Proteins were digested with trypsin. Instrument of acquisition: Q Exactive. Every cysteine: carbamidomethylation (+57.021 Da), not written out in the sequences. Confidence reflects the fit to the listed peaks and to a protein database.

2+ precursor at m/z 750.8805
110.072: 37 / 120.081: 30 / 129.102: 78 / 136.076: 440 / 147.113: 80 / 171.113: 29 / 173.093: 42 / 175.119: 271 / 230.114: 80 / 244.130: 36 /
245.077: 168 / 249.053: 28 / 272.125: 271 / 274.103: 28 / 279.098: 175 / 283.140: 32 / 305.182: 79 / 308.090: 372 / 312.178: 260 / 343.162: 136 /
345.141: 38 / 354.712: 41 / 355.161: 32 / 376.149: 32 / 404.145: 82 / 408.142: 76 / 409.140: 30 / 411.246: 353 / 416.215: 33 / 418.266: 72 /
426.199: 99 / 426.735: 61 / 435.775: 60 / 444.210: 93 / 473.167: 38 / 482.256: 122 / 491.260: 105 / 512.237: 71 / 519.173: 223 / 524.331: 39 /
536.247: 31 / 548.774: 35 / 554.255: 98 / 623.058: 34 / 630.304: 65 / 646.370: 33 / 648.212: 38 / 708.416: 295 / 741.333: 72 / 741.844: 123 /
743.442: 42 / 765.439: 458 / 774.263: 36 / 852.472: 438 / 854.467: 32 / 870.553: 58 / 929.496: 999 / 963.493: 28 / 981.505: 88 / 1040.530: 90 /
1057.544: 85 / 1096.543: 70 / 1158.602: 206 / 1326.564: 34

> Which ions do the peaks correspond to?
147.113 -> y1 +K; 305.182 -> y3 +SA; 418.266 -> y4 +I; 929.496 -> y9; 1158.602 -> y11 +TQ; 272.125 -> b3 +GDV; 343.162 -> b4 +A; 444.210 -> b5 +T; 129.102 -> y1-H2O; 1040.530 -> y10-NH3; 426.199 -> b5-H2O; 554.255 -> b6-H2O; 244.130 -> a3; 416.215 -> a5; 512.237 -> internal PADEV

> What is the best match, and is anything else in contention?
1. GDVATQPADEVISAK (confidence 99%)